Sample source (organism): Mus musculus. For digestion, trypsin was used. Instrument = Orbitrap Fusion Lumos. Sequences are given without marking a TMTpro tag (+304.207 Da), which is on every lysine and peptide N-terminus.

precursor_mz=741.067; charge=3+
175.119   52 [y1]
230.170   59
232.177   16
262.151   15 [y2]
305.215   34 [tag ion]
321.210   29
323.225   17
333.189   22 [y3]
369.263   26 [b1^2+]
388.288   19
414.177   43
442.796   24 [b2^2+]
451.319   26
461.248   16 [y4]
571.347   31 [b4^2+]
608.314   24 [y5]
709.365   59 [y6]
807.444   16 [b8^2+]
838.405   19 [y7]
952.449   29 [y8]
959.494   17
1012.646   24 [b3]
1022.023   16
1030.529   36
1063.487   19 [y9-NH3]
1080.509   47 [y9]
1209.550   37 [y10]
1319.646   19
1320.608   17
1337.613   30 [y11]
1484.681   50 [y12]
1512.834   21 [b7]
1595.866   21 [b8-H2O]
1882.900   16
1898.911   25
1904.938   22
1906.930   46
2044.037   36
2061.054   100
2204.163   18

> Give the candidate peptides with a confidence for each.
KFQEQNETFQASR
Certainty: 0.99

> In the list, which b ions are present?
b1, b2, b3, b4, b7 and b8.

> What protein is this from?
Golgin subfamily A member 1 (Golga1, Q9CW79), residues 105 to 117.